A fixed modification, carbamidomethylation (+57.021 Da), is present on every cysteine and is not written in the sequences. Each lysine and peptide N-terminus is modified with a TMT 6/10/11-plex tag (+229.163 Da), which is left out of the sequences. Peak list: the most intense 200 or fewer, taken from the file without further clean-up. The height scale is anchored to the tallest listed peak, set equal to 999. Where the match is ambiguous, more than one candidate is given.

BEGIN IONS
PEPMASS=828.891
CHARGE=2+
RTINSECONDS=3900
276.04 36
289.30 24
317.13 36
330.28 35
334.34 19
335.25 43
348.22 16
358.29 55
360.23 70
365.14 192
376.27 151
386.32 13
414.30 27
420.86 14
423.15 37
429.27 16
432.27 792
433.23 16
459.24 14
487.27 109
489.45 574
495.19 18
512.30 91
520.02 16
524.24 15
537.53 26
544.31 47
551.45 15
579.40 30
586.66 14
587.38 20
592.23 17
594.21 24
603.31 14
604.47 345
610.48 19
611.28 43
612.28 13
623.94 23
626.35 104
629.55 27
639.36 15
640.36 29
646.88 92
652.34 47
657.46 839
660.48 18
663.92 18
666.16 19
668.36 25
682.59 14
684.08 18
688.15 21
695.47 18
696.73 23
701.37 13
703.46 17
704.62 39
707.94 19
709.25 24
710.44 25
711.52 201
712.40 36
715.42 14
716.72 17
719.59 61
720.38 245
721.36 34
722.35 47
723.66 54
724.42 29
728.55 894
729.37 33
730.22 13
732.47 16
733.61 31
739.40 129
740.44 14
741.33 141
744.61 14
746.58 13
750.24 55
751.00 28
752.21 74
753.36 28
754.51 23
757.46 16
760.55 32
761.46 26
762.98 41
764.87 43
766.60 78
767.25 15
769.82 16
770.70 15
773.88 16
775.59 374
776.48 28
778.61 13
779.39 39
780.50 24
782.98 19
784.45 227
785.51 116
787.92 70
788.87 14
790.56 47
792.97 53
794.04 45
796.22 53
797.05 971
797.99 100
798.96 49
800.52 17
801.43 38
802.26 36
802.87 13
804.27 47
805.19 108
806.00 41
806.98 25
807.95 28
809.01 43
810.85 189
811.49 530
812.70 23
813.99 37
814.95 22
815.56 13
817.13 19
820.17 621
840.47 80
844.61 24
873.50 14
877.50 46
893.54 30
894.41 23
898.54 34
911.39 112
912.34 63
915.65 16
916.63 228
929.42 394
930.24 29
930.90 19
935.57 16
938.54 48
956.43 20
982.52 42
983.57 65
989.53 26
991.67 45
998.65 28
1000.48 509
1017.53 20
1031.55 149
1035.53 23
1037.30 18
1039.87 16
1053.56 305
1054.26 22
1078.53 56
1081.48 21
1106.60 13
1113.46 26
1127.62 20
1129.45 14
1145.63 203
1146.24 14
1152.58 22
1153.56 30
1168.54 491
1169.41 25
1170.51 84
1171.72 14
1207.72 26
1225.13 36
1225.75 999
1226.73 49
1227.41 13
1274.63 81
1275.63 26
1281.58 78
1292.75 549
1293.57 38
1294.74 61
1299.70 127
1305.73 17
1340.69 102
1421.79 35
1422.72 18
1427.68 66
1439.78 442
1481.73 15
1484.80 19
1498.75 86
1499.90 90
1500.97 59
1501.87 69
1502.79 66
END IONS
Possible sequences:
  QEGIATSDNFM[Oxidation]QA | secure
Modifications: oxidation on M11
Calculated mass: 1655.7664 Da
Matched intensity: 40%
Bond coverage: 10 of 12
From protein: Eukaryotic translation initiation factor 4 gamma 2 (EIF4G2, P78344)
Organism: Homo sapiens
Observed mass: 1655.767 Da
Cleavage: one end was not made by the enzyme
Peak annotations: b5 = 728.55, b4 = 657.46, precursor-H2O^2 = 820.17, b10 = 1292.75, b6-H2O = 811.49, y9 = 1000.48, b11 = 1439.78, y8 = 929.42, b7 = 916.63, b9 = 1145.63, b5-NH3 = 711.52, y3 = 365.14, b8 = 1031.55, y6 = 741.33, y12 = 1299.70, y8-H2O = 911.39, b2 = 487.27, y5 = 626.35, y4 = 512.30, y11 = 1170.51, b10-H2O = 1274.63, y12-H2O = 1281.58, b1 = 358.29, b3 = 544.31, y9-H2O = 982.52, b10 iso1 = 1293.57, b5-NH3 iso1 = 712.40, b11-H2O = 1421.79, a1 = 330.28, b7-H2O = 898.54, b5 iso1 = 729.37, y11-NH3 = 1153.56, b4-NH3 = 640.36, y8 iso1 = 930.24, a4 = 629.55, b5-H2O = 710.44, y11-H2O = 1152.58, b9-H2O = 1127.62

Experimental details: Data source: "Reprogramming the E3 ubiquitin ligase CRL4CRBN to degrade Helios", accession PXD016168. Sample source (organism): Homo sapiens. Proteins were cut into peptides with trypsin. Data were collected with CID fragmentation on Orbitrap Fusion Lumos. Expect fragment mass errors of up to 0.5 m/z.